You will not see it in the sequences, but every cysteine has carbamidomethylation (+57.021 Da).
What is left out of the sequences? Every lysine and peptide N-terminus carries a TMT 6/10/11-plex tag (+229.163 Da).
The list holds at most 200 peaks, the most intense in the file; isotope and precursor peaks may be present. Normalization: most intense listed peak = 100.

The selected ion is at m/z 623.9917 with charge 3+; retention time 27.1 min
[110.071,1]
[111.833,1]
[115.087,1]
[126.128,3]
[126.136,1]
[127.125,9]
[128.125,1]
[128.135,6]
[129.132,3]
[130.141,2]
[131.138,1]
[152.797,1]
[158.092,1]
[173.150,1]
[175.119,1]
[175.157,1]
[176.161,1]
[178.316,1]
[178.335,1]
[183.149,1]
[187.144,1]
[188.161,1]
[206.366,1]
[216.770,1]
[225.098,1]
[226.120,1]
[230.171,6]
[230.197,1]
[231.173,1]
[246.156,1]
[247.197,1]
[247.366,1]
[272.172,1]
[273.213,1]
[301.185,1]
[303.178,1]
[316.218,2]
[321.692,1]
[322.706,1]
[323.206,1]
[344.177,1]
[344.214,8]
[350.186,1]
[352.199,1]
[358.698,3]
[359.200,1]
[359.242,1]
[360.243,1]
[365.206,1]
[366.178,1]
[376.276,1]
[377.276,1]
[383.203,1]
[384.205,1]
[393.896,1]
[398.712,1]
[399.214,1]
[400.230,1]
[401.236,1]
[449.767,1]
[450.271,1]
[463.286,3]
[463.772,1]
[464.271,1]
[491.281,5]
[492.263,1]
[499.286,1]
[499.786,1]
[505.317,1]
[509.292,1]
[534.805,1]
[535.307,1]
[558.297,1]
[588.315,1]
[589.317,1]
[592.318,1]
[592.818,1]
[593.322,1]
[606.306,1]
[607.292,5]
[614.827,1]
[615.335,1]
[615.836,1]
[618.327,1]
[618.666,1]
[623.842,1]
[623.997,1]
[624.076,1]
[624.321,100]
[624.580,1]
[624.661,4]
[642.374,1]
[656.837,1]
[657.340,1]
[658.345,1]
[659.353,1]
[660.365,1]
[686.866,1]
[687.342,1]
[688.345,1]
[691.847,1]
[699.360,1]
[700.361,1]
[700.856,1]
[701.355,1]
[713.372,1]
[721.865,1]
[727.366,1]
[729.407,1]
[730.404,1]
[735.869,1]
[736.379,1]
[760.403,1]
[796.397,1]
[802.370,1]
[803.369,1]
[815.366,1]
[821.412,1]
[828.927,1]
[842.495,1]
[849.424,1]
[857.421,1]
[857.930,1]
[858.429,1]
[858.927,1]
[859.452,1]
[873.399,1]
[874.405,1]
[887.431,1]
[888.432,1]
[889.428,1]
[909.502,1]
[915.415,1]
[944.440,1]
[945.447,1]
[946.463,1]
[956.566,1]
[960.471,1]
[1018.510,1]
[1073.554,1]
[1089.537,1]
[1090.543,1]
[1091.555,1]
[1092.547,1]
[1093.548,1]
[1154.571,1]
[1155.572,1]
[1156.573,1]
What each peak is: 175.119 -> y1 +R | 303.178 -> y2 +Q | 400.230 -> y3 +P | 558.297 -> y5 +SA | 687.342 -> y6 +E | 344.177 -> y6²⁺ | 802.370 -> y7 +D | 873.399 -> y8 +A | 944.440 -> y9 +A | 1154.571 -> y11 +PL | 301.185 -> b3²⁺ +SQR | 358.698 -> b4²⁺ +D | 463.772 -> b6²⁺ +PL | 499.286 -> b7²⁺ +A | 534.805 -> b8²⁺ +A | 592.318 -> b9²⁺ +D | 656.837 -> b10²⁺ +E | 700.361 -> b11²⁺ +S | 735.869 -> b12²⁺ +A | 158.092 -> y1-NH3 | 383.203 -> y3-NH3 | 699.360 -> b4-NH3 | 350.186 -> b4-NH3²⁺ | 398.712 -> b5-NH3²⁺ | 909.502 -> b6-NH3 | 691.847 -> b11-NH3²⁺ | 727.366 -> b12-NH3²⁺ | 623.997 -> p³⁺ | 230.171 -> intact tag | 126.128 -> reporter | 126.136 -> reporter | 127.125 -> reporter | 128.125 -> reporter | 128.135 -> reporter | 129.132 -> reporter | 130.141 -> reporter | 131.138 -> reporter | 231.173 -> intact tag 13C | 359.200 -> b4²⁺ 13C | 384.205 -> y3-NH3 13C | 399.214 -> b5-NH3²⁺ 13C | 401.236 -> y3 13C | 499.786 -> b7²⁺ 13C | 535.307 -> b8²⁺ 13C | 688.345 -> y6 13C | 700.856 -> b11²⁺ 13C | 701.355 -> b11²⁺ 13C2 | 803.369 -> y7 13C | 874.405 -> y8 13C | 945.447 -> y9 13C | 1155.572 -> y11 13C | 1156.573 -> y11 13C2
Shortlist: {"SQRDPLAADESAPQR": "99%"}
PTMs: only the fixed ones; Mass error: -0.6 ppm; Backbone bonds with an ion: 11 of 14; Source protein: Protein LTV1 homolog (LTV1, Q96GA3); Position in protein: 24-38; Protein's organism: Homo sapiens

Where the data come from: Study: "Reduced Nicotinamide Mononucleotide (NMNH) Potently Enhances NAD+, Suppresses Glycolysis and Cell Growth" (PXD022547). The sample analysed here came from Homo sapiens. Proteins extracted in 8 M urea, reduced, alkylated, trypsin digested 14 h, TMT sixplex labelled, pooled, desalted, HPLC fractionated; nano-LC-MS/MS on Orbitrap Fusion Lumos in data-dependent acquisition. Recorded for this sample: material: cultured cells. The peptides come from proteins digested with trypsin. Fragment spectra were generated by HCD and measured on Orbitrap Fusion Lumos.